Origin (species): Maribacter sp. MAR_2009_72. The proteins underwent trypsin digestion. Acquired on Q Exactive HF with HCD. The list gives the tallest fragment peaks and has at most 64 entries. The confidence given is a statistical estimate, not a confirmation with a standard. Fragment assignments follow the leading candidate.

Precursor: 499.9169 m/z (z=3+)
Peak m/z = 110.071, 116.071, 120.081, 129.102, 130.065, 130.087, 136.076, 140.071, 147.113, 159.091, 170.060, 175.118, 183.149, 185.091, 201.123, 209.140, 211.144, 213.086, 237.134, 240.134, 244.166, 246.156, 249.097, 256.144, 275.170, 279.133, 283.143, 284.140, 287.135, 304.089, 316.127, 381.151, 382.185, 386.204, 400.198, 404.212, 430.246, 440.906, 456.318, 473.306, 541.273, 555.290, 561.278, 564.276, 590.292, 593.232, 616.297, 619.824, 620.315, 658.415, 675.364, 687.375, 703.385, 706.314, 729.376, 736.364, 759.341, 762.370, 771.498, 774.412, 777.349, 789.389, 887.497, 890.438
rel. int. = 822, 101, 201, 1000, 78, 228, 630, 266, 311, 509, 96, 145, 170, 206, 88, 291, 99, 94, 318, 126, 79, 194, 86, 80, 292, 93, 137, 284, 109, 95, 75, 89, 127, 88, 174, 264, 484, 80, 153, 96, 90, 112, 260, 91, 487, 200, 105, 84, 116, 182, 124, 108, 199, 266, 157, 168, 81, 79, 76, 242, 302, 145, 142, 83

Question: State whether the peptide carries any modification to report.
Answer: No, none.

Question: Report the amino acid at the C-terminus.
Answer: It is lysine (K).

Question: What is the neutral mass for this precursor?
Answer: Take the m/z, subtract 1.00728, multiply what remains by 3, and you get 1496.729 Da.

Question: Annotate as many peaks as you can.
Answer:
129.102,y1-H2O+
110.071,Imm-H
159.091,Imm-W
590.292,y5+
147.113,y1+
777.349,b7-H2O+
275.170,y3+
706.314,b6-H2O+
404.212,y4+
774.412,y7+
130.087,y1-NH3+
593.232,b5-H2O+
887.497,y8+
287.135,y5-NH3++
213.086,b2-H2O+
381.151,internal NEH
386.204,y4-H2O+
201.123,y2-NH3+
890.438,b8-H2O+

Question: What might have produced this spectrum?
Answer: {"ETNEHIAIWEGAK": "near certain, 99%"}

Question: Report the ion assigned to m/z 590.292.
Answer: It is y5+ at m/z 590.292: the last 5 residues (WEGAK), charge 1+.